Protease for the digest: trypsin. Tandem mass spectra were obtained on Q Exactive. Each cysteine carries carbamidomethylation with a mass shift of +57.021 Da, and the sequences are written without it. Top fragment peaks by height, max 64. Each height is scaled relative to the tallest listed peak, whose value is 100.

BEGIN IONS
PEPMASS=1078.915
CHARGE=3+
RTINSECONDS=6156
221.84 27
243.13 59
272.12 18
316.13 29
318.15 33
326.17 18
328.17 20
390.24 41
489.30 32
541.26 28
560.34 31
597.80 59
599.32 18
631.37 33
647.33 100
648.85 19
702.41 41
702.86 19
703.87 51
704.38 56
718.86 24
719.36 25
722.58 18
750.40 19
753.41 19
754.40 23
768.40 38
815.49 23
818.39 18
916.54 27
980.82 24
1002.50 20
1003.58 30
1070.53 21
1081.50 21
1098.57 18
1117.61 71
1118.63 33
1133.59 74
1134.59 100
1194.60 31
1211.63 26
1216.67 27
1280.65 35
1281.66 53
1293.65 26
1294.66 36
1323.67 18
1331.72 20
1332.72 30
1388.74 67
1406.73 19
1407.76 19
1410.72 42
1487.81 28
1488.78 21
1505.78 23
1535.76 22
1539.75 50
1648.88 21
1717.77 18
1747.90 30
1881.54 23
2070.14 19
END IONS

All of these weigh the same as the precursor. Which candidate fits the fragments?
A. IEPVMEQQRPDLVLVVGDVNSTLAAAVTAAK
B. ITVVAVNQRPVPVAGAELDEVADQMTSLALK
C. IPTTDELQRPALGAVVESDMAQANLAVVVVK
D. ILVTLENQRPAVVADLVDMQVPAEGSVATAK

A fits best.

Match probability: 99%
Annotation:
ion	m/z
y4	390.24
y5	489.30
y6	560.34
y7	631.37
y8	702.41
y9	815.49
y10	916.54
y11	1003.58
y12	1117.61
y13	1216.67
y14	1331.72
y15	1388.74
y16	1487.81
b2	243.13
b12^2+	718.86
b13	1535.76
b13^2+	768.40
b14	1648.88
int. VGD	272.12
int. EPV	326.17
int. PVM	328.17
b12^2+ isotope	719.36
y14 isotope	1332.72